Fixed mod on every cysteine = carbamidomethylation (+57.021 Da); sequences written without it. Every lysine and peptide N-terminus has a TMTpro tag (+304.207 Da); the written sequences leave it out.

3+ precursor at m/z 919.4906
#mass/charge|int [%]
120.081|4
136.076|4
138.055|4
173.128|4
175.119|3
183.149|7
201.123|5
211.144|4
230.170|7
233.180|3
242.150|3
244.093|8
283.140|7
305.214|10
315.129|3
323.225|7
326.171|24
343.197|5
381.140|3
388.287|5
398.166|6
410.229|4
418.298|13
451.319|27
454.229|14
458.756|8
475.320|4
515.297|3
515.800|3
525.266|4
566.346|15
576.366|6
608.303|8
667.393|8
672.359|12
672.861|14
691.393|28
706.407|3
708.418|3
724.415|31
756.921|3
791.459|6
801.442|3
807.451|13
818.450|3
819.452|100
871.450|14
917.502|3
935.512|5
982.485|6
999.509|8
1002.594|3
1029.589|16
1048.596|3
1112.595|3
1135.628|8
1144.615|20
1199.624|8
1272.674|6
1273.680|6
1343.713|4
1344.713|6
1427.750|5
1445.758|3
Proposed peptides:
  LGTDQPLDQATISLQM(ox)GTN(deam)K | near certain
Chemical formula: C105[13C]14H200N26[15N]4O41S; Theoretical neutral mass: 2755.4559 Da; Intensity explained: 77%; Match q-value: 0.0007; Organism: Homo sapiens; Neutral mass: 2755.450 Da
Annotated peaks: {"173.128": "int. IS-CO", "183.149": "int. PL-CO", "201.123": "int. IS", "211.144": "int. PL", "242.150": "int. LQ", "244.093": "int. DQ", "305.214": "cleaved tag", "315.129": "int. DQA", "326.171": "int. PLD", "418.298": "b1", "451.319": "y1", "454.229": "int. DQPL", "475.320": "b2", "525.266": "int. PLDQA", "566.346": "y2", "576.366": "b3", "667.393": "y3", "691.393": "b4", "706.407": "y4-H2O", "724.415": "y4", "791.459": "a5", "801.442": "b5-H2O", "807.451": "y5-CH4SO", "819.452": "b5", "871.450": "y5", "935.512": "y6-CH4SO", "982.485": "y6-NH3", "999.509": "y6", "1029.589": "b7", "1048.596": "y7-CH4SO", "1112.595": "y7", "1135.628": "y8-CH4SO", "1144.615": "b8", "1199.624": "y8", "1272.674": "b9", "1273.680": "b9 13C", "1343.713": "b10", "1344.713": "b10 13C"}

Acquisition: Sample from Homo sapiens. Protease used: trypsin. The fragmentation method was HCD, and the measurements were made on Orbitrap Exploris 480.